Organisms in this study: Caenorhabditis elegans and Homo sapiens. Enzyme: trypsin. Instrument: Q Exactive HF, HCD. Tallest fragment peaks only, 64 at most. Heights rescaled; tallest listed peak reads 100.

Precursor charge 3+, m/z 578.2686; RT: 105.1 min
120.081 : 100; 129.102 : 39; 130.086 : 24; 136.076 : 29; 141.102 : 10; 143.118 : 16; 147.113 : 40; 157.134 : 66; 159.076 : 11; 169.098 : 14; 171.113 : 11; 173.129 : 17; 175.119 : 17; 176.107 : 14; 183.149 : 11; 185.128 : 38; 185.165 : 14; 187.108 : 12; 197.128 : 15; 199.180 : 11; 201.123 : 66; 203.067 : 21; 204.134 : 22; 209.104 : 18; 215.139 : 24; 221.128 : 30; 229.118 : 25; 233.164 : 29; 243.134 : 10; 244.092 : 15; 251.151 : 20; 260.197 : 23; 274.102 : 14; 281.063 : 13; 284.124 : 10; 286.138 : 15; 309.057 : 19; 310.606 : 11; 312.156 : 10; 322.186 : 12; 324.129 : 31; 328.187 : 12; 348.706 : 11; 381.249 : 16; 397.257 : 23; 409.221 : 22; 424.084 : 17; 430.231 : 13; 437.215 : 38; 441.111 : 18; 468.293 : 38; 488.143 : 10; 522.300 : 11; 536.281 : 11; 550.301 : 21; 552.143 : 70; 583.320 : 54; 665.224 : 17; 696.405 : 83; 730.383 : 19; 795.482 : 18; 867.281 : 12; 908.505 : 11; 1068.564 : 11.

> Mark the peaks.
m/z 129.10: y1-H2O
m/z 130.09: y1-NH3
m/z 147.11: y1
m/z 260.20: y2
m/z 274.10: internal SDA
m/z 286.14: internal DAV
m/z 322.19: internal AHL
m/z 324.13: internal DAH
m/z 328.19: internal VLD
m/z 348.71: y6 2+
m/z 397.26: y3
m/z 437.22: internal LDAH
m/z 468.29: y4
m/z 488.14: b4-CH4SO
m/z 552.14: b4
m/z 583.32: y5
m/z 665.22: b5
m/z 696.41: y6
m/z 867.28: b7
m/z 1068.56: y10

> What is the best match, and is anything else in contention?
M[+15.9949]C[+57.0215]DQ[+0.9840]ISDAVLDAHLK 85%

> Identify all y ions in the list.
y1, y2, y3, y4, y5, y6 and y10.

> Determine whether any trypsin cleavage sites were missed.
The peptide contains none.

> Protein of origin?
Probable S-adenosylmethionine synthase 1 (sams-1, O17680, Caenorhabditis elegans), residues 20 to 34.